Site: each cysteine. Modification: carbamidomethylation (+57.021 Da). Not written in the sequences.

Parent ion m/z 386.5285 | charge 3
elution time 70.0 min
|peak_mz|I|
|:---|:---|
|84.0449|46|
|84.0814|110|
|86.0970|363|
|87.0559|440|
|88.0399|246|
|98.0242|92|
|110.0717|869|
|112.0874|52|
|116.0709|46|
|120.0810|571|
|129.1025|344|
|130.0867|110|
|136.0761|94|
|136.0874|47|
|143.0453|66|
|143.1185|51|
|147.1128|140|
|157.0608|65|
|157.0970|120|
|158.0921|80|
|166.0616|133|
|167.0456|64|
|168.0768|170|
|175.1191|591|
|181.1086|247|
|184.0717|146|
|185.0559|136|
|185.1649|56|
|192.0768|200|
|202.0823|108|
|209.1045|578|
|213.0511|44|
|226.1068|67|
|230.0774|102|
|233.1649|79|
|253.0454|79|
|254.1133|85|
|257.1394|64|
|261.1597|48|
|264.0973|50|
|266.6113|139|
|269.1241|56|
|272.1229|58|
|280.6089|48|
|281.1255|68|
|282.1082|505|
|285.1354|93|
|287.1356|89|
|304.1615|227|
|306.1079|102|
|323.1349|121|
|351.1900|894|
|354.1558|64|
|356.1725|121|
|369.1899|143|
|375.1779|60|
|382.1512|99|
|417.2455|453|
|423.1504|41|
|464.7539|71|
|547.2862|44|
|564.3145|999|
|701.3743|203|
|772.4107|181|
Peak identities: 564.3145 y4; 351.1900 y5^2; 110.0717 imm(H); 175.1191 y1; 209.1045 AH internal; 120.0810 imm(F); 417.2455 y3; 87.0559 a1; 86.0970 imm(L/I); 129.1025 GV-28 internal; 181.1086 AH-28 internal; 304.1615 y2; 701.3743 y5; 772.4107 y6; 356.1725 AHF internal; 157.0970 GV internal; 202.0823 a2; 230.0774 b2; 285.1354 HF internal; 287.1356 y2-17; 158.0921 y1-17; 233.1649 FL-28 internal; 464.7539 y8^2; 257.1394 HF-28 internal; 272.1229 N[+0.9840]GV internal; 112.0874 imm(R-17); 261.1597 FL internal; 84.0449 imm(E-18); 547.2862 y4-17; 213.0511 b2-17
Interpretation: NN[+0.9840]GVAHFLER
Conf.: high, 85%
Other possibilities: N[+0.9840]NGVAHFLER (very low, 15%)
The fragments leave the site open.
Mods: deamidation on N2
Molecular formula: C50H76N16O16
Precursor mass error: +1.0 ppm
Bond coverage: 7 of 9
Protein: Cytochrome b-c1 complex subunit 1, mitochondrial (ucr-1, P98080)

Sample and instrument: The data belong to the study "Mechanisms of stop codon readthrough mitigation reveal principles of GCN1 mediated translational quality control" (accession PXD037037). Organisms in this study: Caenorhabditis elegans and Homo sapiens. Proteins were cut into peptides with trypsin. Measured on Q Exactive HF (HCD).